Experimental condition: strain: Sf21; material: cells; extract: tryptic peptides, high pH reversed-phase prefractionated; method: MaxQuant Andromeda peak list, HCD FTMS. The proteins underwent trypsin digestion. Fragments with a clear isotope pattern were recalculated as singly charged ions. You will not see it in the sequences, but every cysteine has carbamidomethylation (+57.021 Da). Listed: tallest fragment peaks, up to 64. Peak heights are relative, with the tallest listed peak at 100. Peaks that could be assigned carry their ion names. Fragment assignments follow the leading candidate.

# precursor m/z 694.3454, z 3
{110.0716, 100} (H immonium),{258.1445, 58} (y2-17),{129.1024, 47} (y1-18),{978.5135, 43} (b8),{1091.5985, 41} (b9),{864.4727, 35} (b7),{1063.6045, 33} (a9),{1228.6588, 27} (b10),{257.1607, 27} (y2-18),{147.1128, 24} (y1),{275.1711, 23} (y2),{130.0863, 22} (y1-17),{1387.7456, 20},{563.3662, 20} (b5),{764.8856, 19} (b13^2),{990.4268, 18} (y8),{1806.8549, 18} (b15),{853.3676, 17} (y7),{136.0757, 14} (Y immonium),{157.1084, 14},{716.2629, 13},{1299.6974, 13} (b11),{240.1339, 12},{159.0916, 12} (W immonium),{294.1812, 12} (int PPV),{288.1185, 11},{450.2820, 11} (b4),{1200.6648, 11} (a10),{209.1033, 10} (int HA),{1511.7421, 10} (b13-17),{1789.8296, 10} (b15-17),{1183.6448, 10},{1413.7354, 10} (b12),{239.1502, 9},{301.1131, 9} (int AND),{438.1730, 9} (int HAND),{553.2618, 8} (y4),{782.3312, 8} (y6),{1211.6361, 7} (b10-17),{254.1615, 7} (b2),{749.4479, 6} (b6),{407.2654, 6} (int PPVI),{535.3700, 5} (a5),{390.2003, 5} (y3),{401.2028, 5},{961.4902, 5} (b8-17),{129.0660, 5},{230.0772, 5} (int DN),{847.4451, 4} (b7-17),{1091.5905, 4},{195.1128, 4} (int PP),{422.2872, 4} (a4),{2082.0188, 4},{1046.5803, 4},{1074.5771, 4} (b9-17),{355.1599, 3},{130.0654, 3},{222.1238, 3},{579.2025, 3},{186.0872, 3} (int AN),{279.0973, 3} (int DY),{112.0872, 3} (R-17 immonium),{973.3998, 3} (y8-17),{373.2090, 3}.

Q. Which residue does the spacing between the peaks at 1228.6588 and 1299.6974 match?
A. Gap 71.0386: alanine (A), residue mass 71.0371.

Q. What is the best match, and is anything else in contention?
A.
1. RPPVIWDNLHANDYDQK | 99%

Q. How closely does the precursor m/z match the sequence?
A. The calculated m/z equals 694.3448; accordingly, the error equals +0.8 ppm.

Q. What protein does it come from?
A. protein O-GlcNAcase (LOC118270400, A0A9R0D6G3, Spodoptera frugiperda), residues 228 to 244 (other genes whose proteins hold it: 2).

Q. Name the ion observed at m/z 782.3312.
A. m/z 782.3312 is assigned as y6, that is, the last 6 residues (NDYDQK), charge 1+.